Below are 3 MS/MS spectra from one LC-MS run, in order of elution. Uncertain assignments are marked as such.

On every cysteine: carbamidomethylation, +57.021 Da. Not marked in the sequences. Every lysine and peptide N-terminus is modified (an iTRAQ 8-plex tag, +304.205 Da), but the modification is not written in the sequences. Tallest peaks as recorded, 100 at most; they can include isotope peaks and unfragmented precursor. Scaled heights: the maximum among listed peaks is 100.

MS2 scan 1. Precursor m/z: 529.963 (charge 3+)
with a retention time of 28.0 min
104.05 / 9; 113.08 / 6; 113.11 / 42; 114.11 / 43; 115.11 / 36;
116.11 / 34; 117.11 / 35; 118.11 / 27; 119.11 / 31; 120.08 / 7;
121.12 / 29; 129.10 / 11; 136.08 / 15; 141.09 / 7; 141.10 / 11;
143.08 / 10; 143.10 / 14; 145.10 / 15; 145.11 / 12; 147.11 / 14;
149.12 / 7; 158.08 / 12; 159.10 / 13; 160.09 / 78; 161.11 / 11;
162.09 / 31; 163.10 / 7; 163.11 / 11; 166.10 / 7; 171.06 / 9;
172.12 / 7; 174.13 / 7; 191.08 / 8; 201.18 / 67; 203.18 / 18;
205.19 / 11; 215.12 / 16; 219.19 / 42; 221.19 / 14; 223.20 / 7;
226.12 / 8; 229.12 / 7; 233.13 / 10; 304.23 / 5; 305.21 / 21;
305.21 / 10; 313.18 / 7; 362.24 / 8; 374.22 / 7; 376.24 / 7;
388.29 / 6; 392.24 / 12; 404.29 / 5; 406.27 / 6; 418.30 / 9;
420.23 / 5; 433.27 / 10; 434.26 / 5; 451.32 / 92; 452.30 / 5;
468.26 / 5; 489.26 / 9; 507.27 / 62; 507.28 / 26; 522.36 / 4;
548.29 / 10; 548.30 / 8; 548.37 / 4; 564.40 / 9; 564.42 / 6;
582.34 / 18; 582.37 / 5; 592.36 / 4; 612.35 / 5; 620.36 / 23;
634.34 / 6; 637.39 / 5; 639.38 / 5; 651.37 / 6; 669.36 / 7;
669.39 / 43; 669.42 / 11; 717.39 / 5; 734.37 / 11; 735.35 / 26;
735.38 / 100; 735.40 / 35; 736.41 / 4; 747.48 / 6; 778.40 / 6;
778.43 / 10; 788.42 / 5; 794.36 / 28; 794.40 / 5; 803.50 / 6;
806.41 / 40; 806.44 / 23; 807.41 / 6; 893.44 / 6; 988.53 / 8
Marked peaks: 451.32 (y(1)); 582.34 (y(2)); 669.39 (y(3)); 392.24 (b(1)); 507.27 (b(2)); 620.36 (b(3)); 735.38 (b(4)); 806.41 (b(5)); 651.37 (y(3)-H2O); 489.26 (b(2)-H2O); 717.39 (b(4)-H2O); 788.42 (b(5)-H2O); 988.53 (b(7)-H2O); 592.36 (a(3)); 104.05 (M immonium); 305.21 (whole tag); 113.11 (reporter ion); 114.11 (reporter ion); 115.11 (reporter ion); 116.11 (reporter ion); 117.11 (reporter ion); 118.11 (reporter ion); 119.11 (reporter ion); 121.12 (reporter ion)
Proposed sequence: SDLDAISMK
ID confidence: 0.90
Residues the ladder does not order: none

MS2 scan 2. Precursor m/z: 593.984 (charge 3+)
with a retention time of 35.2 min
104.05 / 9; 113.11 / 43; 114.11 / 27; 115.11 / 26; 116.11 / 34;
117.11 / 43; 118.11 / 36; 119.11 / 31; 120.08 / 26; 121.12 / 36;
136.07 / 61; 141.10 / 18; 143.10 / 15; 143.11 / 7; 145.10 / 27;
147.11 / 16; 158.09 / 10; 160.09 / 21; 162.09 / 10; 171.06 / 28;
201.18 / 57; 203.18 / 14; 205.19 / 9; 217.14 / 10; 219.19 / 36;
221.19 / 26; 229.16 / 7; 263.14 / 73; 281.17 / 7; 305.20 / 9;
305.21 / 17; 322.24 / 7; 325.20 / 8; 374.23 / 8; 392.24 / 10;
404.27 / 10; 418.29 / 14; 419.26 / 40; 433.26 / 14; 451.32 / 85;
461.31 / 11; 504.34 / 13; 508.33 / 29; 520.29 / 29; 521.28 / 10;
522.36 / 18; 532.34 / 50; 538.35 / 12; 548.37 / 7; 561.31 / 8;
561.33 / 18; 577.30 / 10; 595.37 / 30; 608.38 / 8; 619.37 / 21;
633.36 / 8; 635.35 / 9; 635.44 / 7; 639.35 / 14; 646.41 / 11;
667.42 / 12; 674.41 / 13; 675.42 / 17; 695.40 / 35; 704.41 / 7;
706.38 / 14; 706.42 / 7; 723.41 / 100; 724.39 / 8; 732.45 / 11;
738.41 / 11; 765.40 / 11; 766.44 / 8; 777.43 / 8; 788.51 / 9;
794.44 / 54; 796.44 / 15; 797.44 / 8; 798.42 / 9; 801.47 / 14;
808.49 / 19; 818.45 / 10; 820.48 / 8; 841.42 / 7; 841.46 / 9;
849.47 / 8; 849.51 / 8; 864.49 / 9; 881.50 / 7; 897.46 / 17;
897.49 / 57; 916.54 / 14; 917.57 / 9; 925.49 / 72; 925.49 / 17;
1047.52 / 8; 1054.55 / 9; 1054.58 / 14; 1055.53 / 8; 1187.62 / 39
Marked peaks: 451.32 (y(1)); 508.33 (y(2)); 419.26 (b(1)); 532.34 (b(2)); 695.40 (b(3)); 808.49 (b(4)); 1054.55 (b(6)); 504.34 (a(2)); 667.42 (a(3)); 521.28 (int IYLM); 104.05 (M immonium); 136.07 (Y immonium); 305.21 (whole tag); 113.11 (reporter ion); 114.11 (reporter ion); 115.11 (reporter ion); 116.11 (reporter ion); 117.11 (reporter ion); 118.11 (reporter ion); 119.11 (reporter ion); 121.12 (reporter ion)
Proposed sequence: NIYLMDMSGK
ID confidence: 0.70
Lower-ranked matches: other (0.30)

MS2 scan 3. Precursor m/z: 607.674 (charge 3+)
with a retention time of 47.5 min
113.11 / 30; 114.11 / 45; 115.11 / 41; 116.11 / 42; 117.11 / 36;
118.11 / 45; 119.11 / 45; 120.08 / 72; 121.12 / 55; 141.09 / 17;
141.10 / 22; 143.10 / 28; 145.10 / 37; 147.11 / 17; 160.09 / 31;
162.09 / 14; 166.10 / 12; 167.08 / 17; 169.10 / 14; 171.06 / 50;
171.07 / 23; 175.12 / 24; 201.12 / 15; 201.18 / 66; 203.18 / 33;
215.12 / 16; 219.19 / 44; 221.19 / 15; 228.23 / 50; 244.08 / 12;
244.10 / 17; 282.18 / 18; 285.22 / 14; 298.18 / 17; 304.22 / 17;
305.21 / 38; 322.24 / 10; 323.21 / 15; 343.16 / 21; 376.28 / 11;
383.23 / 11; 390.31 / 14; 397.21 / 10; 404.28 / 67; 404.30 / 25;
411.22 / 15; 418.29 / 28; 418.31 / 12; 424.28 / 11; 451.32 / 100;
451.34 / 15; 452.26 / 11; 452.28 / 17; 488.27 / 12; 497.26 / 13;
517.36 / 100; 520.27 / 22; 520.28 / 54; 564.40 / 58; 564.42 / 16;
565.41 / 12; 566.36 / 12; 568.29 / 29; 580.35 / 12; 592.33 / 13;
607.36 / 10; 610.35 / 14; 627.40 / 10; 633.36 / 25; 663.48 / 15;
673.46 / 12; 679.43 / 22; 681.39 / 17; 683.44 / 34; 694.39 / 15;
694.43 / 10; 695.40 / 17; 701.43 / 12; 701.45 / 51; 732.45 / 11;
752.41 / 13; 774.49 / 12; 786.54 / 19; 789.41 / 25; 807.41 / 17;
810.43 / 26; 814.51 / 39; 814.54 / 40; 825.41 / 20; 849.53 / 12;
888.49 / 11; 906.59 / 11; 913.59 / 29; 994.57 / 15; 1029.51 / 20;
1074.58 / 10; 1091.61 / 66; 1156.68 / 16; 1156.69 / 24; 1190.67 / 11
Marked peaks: none
Proposed sequence: unknown

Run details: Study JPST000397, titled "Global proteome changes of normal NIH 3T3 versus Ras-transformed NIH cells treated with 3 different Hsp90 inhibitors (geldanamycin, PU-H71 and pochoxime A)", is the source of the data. The specimen is from Mus musculus. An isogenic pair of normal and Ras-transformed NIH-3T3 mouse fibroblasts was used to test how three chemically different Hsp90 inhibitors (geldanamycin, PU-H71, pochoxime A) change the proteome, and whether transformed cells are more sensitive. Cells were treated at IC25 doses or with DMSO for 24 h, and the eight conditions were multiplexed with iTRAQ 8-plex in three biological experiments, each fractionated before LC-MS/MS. Sample details: material: cultured fibroblast cells; time: 24 h treatment; medium: DMEM with 10% fetal bovine serum; mixed in run: normal NIH-3T3 and Ras-transformed NIH-3T3 cells treated with vehicle (DMSO), geldanamycin, PU-H71 or pochoxime A. The peptides result from digestion with trypsin. Spectra were acquired on TripleTOF 5600.